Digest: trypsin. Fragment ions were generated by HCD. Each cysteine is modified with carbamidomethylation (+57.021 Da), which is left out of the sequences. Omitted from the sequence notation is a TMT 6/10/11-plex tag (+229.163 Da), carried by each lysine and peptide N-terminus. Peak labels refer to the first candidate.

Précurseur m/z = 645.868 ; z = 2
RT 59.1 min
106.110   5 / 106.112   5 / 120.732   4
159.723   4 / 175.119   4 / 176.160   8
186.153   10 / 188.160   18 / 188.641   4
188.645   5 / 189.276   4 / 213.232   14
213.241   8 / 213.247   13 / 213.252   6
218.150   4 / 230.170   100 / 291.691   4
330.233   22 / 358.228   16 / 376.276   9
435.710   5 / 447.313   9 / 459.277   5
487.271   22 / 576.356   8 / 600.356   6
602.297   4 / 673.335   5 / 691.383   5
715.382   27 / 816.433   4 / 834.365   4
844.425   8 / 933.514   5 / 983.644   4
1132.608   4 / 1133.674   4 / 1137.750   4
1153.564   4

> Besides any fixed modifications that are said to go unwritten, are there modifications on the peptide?
The answer is no.

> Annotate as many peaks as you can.
y1 = 376.276, y2 = 447.313, y3 = 576.356, y4 = 691.383, y6 = 933.514, b1 = 358.228, b2 = 487.271, b3 = 600.356, b4 = 715.382, b5 = 844.425, a1 = 330.233, a2 = 459.277, a5 = 816.433, tag ion = 230.170

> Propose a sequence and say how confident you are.
QELDEAK
Confidence: confident

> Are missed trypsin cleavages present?
Count: 0.

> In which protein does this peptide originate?
Geminin (geminin, Q7JX41), residues 155 to 161.

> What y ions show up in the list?
y1, y2, y3, y4 and y6.

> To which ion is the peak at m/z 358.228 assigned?
The ion b1 gives the peak at m/z 358.228; it corresponds to the first residue (Q), charge 1+.